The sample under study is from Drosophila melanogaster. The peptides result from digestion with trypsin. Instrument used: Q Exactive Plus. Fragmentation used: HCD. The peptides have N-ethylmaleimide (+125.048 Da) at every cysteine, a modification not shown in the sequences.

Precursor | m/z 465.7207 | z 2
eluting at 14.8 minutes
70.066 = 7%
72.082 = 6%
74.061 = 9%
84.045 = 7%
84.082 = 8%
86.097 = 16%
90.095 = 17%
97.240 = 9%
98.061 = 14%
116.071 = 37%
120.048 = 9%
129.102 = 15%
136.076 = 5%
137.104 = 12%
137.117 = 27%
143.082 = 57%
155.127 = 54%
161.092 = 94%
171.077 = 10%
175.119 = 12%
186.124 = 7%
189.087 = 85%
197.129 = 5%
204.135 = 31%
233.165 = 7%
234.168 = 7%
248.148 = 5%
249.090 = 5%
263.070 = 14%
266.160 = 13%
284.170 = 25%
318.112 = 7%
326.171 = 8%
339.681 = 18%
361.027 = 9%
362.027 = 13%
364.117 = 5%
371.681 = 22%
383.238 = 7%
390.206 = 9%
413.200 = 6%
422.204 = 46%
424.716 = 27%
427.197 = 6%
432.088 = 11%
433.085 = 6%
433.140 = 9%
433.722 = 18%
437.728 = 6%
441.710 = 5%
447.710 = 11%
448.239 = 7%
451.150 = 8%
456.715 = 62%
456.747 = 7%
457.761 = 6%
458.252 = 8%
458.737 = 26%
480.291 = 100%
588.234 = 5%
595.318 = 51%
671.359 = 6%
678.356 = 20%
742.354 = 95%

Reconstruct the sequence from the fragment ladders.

The precursor is at m/z 465.7207, its charge is 2+, and its neutral mass is 929.427 Da.

y series (read from the C-terminus; start 19.018, water plus a proton):
y1 155.127: +136.109 = K(+8.01)
y2 284.170: +129.043 = E
y3 383.238: +99.068 = V
y4 480.291: +97.053 = P
y5 595.318: +115.027 = D
y6 742.354: +147.036 = M(+15.99)
From the last y ion up to MH+: 188.08 = perhaps G + M, or S + T (order unknown)

b fragments, read from the N-terminus, starting with one proton (1.007):
b2 189.087: +188.080 = perhaps G + M, or S + T (order unknown)
b4 451.150: +262.063 = perhaps D + M(+15.99), or M + M (order unknown)

Together the steps give [188.080 Da]M[+15.9949]DPVEK[+8.0142], with each open stretch written as its mass.

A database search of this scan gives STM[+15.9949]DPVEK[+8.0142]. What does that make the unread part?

188.080: ST, 188.080 by calculation
Whole peptide: calculated 929.426 Da, measured 929.427.

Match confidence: 99%
Marked peaks:
- 155.127: y1
- 284.170: y2
- 383.238: y3
- 480.291: y4
- 595.318: y5
- 742.354: y6
- 371.681: y6++
- 422.204: y7++
- 189.087: b2
- 451.150: b4
- 137.117: y1-H2O
- 266.160: y2-H2O
- 678.356: y6-CH4SO
- 339.681: y6-CH4SO++
- 390.206: y7-CH4SO++
- 413.200: y7-H2O++
- 171.077: b2-H2O
- 318.112: b3-H2O
- 433.140: b4-H2O
- 161.092: a2
- 433.722: p-CH4SO++
- 456.715: p-H2O++
- 197.129: internal PV
- 249.090: internal TM[+15.9949]
- 263.070: internal M[+15.9949]D
- 326.171: internal PVE
- 364.117: internal TM[+15.9949]D
- 70.066: imm P
- 72.082: imm V
- 74.061: imm T
- 84.045: imm E-H2O